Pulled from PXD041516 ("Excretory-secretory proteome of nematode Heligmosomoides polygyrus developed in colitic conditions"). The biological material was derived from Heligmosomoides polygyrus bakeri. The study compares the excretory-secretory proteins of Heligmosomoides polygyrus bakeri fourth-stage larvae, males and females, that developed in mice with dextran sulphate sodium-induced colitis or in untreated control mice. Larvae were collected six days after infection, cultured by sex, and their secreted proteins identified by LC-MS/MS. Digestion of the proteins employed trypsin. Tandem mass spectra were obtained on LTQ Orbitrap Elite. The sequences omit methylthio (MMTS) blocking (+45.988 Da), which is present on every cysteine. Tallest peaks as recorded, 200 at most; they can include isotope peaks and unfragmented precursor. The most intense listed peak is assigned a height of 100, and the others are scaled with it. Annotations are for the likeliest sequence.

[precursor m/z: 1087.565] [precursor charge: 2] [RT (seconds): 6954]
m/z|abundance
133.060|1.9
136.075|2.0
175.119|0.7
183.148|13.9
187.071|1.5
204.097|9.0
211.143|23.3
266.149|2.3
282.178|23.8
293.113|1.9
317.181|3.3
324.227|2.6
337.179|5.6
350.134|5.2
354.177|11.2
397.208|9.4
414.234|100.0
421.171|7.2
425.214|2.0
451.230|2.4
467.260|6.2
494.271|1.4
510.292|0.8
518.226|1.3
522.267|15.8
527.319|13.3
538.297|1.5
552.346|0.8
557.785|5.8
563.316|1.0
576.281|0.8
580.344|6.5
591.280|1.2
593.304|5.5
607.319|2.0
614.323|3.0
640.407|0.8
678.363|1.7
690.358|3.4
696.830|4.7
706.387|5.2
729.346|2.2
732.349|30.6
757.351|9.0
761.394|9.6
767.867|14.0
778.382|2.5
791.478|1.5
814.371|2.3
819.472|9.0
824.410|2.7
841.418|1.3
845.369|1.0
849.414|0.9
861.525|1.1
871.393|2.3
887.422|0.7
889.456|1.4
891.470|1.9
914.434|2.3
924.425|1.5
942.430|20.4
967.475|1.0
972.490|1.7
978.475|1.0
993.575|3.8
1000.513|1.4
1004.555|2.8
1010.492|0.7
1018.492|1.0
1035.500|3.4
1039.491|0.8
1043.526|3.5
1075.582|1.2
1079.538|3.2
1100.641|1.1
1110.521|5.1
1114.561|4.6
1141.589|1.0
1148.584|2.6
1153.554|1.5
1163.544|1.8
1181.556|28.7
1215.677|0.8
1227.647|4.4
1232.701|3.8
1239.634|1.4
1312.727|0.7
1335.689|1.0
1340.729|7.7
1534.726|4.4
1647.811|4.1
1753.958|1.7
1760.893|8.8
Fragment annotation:
133.060	y(1) +N
204.097	y(2) +A
317.181	y(3) +L
414.234	y(4) +P
527.319	y(5) +L
640.407	y(6) +L
993.575	y(10)
1232.701	y(13) +PAA
1753.958	y(20)
293.113	b(2) +YE
350.134	b(3) +G
421.171	b(4) +A
518.226	b(5) +P
757.351	b(8) +PAA
814.371	b(9) +G
871.393	b(10) +G
942.430	b(11) +A
1039.491	b(12) +P
1110.521	b(13) +A
1181.556	b(14) +A
1534.726	b(18)
1647.811	b(19) +L
1760.893	b(20) +L
187.071	y(2)-17
397.208	y(4)-17
510.292	y(5)-17
1215.677	y(13)-17
924.425	b(11)-18
1163.544	b(14)-18
914.434	a(11)
183.148	internal LP-28
211.143	internal LP
266.149	internal APP
324.227	internal LLP
354.177	internal AAPN
425.214	internal PAAGGA
451.230	internal PAAPN
467.260	internal PNAAL
522.267	internal PAAPNA
580.344	internal PNAALL
136.075	Y immonium
Candidate sequences: {"YEGAPPAAGGAPAAPNAALLPLAN": 0.99}
Chemical formula: C98H152N26O30 | Protein's organism: Heligmosomoides polygyrus | Precursor neutral mass: 2173.115 Da | Order taken from the database: Y1-E2, P6-A8, P15-A18